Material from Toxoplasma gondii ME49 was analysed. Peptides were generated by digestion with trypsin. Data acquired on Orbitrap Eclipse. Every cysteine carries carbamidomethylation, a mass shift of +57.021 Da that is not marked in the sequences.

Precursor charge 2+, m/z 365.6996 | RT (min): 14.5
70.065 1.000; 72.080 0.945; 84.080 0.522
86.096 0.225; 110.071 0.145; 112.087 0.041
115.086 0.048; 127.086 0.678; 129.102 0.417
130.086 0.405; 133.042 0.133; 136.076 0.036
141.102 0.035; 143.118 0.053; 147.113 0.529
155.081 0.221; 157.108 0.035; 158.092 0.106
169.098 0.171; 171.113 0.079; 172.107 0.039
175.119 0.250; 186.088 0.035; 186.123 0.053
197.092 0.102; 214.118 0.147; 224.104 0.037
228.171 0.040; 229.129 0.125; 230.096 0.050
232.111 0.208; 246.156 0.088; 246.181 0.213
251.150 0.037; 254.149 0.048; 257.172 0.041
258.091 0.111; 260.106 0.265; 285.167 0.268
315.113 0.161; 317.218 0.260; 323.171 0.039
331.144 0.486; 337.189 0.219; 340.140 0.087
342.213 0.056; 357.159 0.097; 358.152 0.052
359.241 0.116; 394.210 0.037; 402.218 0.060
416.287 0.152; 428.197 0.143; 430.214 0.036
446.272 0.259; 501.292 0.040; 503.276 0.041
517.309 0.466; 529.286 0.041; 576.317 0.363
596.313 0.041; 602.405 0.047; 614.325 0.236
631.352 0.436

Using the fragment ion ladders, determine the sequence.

From precursor m/z 365.6996 and charge 2+, the neutral mass comes to 729.385 Da.

The y series goes from the C-terminus, and its starting value is water plus a proton (19.018):
y1 147.113: +128.095 = K
y2 246.181: +99.068 = V
y3 317.218: +71.037 = A
y4 416.287: +99.069 = V
y5 576.317: +160.030 = C(+57.02)
From the last y ion to the intact peptide (MH+): 154.07 = a gap (could be G + P, in either order)

b ions, from the N-terminus, starting at a proton (1.007):
b2 155.081: +154.074 = a gap (could be G + P, in either order)
b3 315.113: +160.032 = C(+57.02)

Putting the steps together: [154.074 Da]CVAVK. This is not a full sequence.

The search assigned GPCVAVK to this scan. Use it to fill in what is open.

Gap 154.074 -> GP (154.074)
Peptide mass: 729.384 Da (calculated).

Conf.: 99%
Peak annotations: 147.113 is y1 | 246.181 is y2 | 317.218 is y3 | 416.287 is y4 | 576.317 is y5 | 337.189 is y6^2 | 155.081 is b2 | 315.113 is b3 | 129.102 is y1-18 | 130.086 is y1-17 | 228.171 is y2-18 | 127.086 is a2 | 143.118 is internal VA-28 | 171.113 is internal VA | 230.096 is internal PC-28 | 232.111 is internal CV-28 | 258.091 is internal PC | 260.106 is internal CV | 331.144 is internal CVA | 357.159 is internal PCV | 428.197 is internal PCVA | 430.214 is internal CVAV | 70.065 is immonium P | 72.080 is immonium V | 84.080 is immonium K-17 | 133.042 is immonium C(cam)
Apparently also in the isolation window: VNASLAR, 2+, precursor 365.71. Ions: 175.119 is y1 | 214.118 is b2 | 246.156 is y2 | 359.241 is y3 | 446.272 is y4 | 517.309 is y5 | 631.352 is y6